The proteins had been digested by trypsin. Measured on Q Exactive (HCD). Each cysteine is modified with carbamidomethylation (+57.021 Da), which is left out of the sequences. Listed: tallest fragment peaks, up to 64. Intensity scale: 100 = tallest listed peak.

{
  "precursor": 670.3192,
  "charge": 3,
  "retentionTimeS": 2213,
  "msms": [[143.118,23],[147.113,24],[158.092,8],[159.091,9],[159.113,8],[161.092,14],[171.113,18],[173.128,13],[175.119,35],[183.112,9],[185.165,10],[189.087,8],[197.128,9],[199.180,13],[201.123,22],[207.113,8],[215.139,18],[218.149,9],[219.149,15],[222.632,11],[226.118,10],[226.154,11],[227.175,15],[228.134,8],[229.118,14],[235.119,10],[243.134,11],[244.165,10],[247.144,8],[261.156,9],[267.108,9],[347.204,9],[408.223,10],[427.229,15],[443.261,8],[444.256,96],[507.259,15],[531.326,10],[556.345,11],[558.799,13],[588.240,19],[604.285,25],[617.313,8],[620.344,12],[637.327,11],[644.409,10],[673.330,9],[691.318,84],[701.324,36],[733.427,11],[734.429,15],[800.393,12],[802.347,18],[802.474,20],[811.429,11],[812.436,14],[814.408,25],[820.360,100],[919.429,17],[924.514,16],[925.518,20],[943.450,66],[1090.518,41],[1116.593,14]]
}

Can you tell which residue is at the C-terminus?
Arginine, symbol R.

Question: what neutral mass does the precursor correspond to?
2007.936 Da. Working: subtract the proton mass 1.00728 from the m/z, then multiply by 3.

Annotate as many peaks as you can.
y1 +R = 175.12 | y3 +AT = 347.20 | y4 +P = 444.26 | y4^2 = 222.63 | y5 +C = 604.29 | y6 +S = 691.32 | y7 +E = 820.36 | y8 +V = 919.43 | b5 = 588.24 | b6 +L = 701.32 | b7 +L = 814.41 | b8 +E = 943.45 | b9 +F = 1090.52 | y1-NH3 = 158.09 | y4-NH3 = 427.23 | y7-H2O = 802.35 | a6 = 673.33 | LL-CO internal = 199.18 | VE-CO internal = 201.12 | LE-CO internal = 215.14 | FV-CO internal = 219.15 | LL internal = 227.18 | VE internal = 229.12 | LE internal = 243.13 | FV internal = 247.14 | EH internal = 267.11

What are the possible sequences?
SAYEHLLEFVESCPATR
Estimated confidence: very strong, 99%